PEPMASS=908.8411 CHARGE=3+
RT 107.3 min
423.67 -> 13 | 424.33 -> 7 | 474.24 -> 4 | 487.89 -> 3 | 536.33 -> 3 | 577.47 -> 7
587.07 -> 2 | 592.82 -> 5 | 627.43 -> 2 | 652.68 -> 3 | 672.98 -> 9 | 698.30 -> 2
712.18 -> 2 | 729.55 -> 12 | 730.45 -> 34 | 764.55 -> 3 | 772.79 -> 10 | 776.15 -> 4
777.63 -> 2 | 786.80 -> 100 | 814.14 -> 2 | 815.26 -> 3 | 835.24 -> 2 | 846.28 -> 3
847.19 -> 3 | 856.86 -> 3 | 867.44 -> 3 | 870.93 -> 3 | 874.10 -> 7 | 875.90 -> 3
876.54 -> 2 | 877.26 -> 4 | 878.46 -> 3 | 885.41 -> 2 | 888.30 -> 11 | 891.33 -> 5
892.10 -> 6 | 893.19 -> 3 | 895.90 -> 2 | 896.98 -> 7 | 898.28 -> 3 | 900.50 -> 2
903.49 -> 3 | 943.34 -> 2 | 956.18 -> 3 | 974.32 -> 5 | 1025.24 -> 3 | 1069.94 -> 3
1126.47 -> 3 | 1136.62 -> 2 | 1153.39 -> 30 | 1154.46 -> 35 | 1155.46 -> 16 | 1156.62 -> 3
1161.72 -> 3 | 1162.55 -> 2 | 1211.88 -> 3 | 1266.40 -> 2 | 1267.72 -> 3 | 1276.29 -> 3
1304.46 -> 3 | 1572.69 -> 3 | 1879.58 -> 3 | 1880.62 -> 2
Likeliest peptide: [+229.1629]-SK[+229.1629]GDQPLC[+57.0215]NIPIENILAVER (secure)
Elemental formula: C113[13C]8H204N30[15N]2O36S; Calculated mass: 2723.5046 Da; Error: -1.1 ppm; Bond coverage: 12 of 19; Protein match: Ras GTPase-activating protein 3 (Rasa3, Q60790); Order not fixed by the main ion series: S1-D4, P11-I12, N14-I15, V18-R20
What each peak is: 474.24 y4, 587.07 y5 +L, 814.14 y7 +NI, 943.34 y8 +E, 1153.39 y10 +PI, 577.47 y10(2+), 1266.40 y11 +I, 875.90 y15(2+), 846.28 b4, 423.67 b4(2+), 974.32 b5 +Q, 536.33 b6(2+) +P, 592.82 b7(2+) +L, 672.98 b8(2+) +C[+57.0215], 729.55 b9(2+) +N, 786.80 b10(2+) +I, 891.33 b12(2+) +PI, 1161.72 b17(2+)

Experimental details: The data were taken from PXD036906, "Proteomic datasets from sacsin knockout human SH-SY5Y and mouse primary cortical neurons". The sample is from Mus musculus. Peptides were generated by digestion with trypsin. Ions fragmented via CID. Fragments were measured at unit resolution, so match them within 0.5 m/z.